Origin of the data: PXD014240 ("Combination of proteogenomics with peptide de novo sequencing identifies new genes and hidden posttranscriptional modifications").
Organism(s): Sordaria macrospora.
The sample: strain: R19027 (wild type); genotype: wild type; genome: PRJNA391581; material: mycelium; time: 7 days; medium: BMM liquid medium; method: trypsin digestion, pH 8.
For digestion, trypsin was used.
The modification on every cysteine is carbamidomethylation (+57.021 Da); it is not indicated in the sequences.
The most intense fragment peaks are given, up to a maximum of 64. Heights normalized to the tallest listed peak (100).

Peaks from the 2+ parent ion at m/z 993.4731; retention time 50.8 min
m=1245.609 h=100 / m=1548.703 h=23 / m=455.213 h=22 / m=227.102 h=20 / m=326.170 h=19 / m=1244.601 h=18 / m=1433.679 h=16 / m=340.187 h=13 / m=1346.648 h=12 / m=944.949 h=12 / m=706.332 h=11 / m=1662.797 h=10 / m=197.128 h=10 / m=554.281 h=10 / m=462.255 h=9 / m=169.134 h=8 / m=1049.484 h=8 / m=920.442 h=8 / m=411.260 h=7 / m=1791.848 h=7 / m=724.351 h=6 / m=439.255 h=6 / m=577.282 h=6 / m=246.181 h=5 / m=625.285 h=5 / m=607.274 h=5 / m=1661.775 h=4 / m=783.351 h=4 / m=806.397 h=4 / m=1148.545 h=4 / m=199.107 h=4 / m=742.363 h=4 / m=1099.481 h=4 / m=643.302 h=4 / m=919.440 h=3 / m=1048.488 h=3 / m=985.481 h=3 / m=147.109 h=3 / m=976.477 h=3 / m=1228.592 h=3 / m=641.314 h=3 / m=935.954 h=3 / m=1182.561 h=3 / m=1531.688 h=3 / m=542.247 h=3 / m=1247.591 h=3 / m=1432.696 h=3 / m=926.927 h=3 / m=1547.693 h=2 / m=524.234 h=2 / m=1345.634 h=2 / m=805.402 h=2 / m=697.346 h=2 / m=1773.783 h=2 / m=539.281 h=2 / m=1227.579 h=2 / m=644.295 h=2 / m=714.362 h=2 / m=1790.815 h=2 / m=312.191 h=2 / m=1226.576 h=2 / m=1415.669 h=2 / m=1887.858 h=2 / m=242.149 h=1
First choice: VPEIDSTPVENVEDSEVK, probability 0.90
Modifications: none | Elemental formula: C84H136N20O35 | Calculated mass: 1984.9477 Da | Precursor mass error: -8.1 ppm | Explained intensity: 38% | Source protein: Uncharacterized protein (SMACR_03978, A0A8S9A0S3) | Neutral mass: 1984.932 Da
Interpreted peaks:
- 169.134: a2
- 197.128: b2
- 246.181: y2
- 326.170: b3
- 340.187: PEI internal
- 411.260: a4
- 439.255: b4
- 455.213: PEID internal
- 462.255: y4
- 539.281: PVENV internal
- 542.247: PEIDS internal
- 554.281: b5
- 577.282: y5
- 641.314: b6
- 706.332: y6
- 714.362: a7
- 724.351: b7-18
- 742.363: b7
- 805.402: y7
- 919.440: y8
- 1048.488: y9
- 1227.579: y11-17
- 1244.601: y11
- 1345.634: y12
- 1547.693: y14